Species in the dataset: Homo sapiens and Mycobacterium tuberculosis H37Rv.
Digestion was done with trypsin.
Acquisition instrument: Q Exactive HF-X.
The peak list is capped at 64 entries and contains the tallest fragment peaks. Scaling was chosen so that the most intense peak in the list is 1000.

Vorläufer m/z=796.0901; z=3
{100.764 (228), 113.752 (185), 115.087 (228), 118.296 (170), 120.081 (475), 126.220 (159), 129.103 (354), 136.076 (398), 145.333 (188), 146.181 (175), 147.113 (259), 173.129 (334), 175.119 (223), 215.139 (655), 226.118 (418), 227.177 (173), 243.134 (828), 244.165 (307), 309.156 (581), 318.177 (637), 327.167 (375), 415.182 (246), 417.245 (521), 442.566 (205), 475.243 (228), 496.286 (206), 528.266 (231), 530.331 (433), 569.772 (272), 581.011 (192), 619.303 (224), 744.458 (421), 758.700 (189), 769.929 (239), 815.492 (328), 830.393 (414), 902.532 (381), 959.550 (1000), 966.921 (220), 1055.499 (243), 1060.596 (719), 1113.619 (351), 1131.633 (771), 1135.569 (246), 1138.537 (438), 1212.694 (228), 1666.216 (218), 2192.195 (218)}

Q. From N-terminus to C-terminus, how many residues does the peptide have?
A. 24 residues long.

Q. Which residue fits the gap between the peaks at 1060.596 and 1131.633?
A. The residue matching the gap of 71.037 is alanine (A), residue mass 71.037.

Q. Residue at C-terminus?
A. Residue: lysine (K).

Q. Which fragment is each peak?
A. 129.103 is y1-H2O+; 147.113 is y1+; 215.139 is a2+; 226.118 is internal PQ; 227.177 is internal LL; 243.134 is b2+; 309.156 is internal TPQ-H2O; 318.177 is y3+; 327.167 is internal TPQ; 415.182 is b4+; 417.245 is y4+; 528.266 is b5+; 530.331 is y5+; 744.458 is y7+; 769.929 is y16-H2O++; 815.492 is y8+; 830.393 is b8+; 902.532 is y9+; 959.550 is y10+; 1055.499 is b10+; 1060.596 is y11+; 1113.619 is y12-H2O+; 1131.633 is y12+; 1138.537 is b11-H2O+; 1212.694 is y13-H2O+

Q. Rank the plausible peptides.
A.
#1 LEGDISNTPQTVATGSATLLVGNK	very strong, 99%

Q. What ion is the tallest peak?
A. At m/z 959.550 the ion is y10+, which denotes the last 10 residues (GSATLLVGNK), charge 1+.

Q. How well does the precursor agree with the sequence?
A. With a calculated m/z of 796.0869, the error comes to +4.1 ppm.